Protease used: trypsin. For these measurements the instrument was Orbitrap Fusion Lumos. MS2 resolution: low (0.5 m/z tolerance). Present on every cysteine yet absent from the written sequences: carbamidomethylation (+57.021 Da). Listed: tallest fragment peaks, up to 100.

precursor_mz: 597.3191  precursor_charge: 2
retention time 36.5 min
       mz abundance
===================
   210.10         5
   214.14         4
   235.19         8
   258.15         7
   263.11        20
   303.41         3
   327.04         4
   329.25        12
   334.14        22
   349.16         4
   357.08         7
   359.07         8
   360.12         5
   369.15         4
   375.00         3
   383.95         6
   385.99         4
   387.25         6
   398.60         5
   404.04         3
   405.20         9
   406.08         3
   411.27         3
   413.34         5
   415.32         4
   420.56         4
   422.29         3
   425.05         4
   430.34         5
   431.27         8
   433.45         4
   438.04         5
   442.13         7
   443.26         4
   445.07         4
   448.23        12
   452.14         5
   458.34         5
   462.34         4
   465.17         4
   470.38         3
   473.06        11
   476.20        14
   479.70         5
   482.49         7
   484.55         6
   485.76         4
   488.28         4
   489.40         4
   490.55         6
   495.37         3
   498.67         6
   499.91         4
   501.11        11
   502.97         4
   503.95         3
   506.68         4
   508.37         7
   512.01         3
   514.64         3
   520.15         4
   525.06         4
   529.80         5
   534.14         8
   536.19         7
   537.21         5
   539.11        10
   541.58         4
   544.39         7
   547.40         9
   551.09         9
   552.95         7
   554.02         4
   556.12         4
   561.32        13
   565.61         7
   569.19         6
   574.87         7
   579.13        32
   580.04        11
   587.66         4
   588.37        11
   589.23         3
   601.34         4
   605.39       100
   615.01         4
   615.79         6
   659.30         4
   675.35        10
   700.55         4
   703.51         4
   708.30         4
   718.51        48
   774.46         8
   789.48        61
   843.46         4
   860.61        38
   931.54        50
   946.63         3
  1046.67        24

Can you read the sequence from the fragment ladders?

In neutral form, the 2+ precursor at m/z 597.3191 has a mass of 1192.624 Da.

Start at 19.018 (water plus a proton) and follow the y series from the C-terminus:
y ion 508.37: +489.35 = a gap, not read here
y ion 605.39: +97.02 = P
y ion 718.51: +113.12 = L/I
y ion 789.48: +70.97 = A
y ion 860.61: +71.13 = A
y ion 931.54: +70.93 = A
y ion 1046.67: +115.13 = D
MH+ minus the last y ion: 146.96 = F

The b-ion series, read from the N-terminus, with a start of 1.007 (one proton):
b2 263.11: +262.10 = perhaps D + F, or D + M(+15.99), or M + M, or V + Y (order unknown)
b3 334.14: +71.03 = A
b4 405.20: +71.06 = A
b5 476.20: +71.00 = A

Putting the steps together: FDAAALP[489.35]. This is not a full sequence. L stands for leucine or isoleucine, which have the same mass.

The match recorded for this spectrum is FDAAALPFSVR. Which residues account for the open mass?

489.35 Da is FSVR, whose residues add up to 489.270.
Whole peptide: calculated 1192.624 Da, measured 1192.624.

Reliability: 0.99
Peak assignments: 235.19: a2, 263.11: b2, 334.14: b3, 387.25: b4-H2O, 405.20: b4, 406.08: b4 13C, 448.23: a5, 476.20: b5, 508.37: y4, 561.32: a6, 605.39: y5, 718.51: y6, 789.48: y7, 843.46: y8-NH3, 860.61: y8, 931.54: y9, 1046.67: y10